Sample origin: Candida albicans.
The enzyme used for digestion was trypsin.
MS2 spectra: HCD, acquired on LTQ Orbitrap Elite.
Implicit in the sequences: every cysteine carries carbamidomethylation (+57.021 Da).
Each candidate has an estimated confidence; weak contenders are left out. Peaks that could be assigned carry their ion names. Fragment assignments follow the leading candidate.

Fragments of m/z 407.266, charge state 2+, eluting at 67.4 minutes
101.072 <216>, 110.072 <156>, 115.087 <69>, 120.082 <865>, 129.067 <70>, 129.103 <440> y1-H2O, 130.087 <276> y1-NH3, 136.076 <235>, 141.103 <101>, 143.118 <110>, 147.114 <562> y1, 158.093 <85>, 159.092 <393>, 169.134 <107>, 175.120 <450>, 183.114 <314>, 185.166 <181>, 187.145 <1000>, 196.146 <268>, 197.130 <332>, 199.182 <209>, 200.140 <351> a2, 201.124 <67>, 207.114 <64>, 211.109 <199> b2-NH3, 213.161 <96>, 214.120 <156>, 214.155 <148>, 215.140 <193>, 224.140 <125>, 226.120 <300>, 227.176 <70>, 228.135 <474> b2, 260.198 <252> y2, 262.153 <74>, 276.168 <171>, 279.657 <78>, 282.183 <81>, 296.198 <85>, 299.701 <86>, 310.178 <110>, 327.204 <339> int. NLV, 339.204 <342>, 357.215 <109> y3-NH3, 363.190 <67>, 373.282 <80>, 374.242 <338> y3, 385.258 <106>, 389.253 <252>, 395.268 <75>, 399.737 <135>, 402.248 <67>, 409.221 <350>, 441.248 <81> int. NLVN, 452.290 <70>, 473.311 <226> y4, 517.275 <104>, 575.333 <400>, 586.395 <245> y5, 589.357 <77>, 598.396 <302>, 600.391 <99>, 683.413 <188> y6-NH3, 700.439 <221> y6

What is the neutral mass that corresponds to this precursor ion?
812.517 Da, where the mass equals 2 times (m/z − 1.00728).

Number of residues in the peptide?
Length: 7 residues.

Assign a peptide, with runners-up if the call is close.
LNLVNIK
Reliability: fairly high, 90%
Other candidates: LNIVNLK [very low, 10%]

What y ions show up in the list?
y1, y2, y3, y4, y5 and y6.

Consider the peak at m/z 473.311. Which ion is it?
Ion: y4. m/z: 473.311. Corresponds to the last 4 residues (VNIK), charge 1+.

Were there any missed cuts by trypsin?
It has none.

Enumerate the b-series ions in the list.
b2.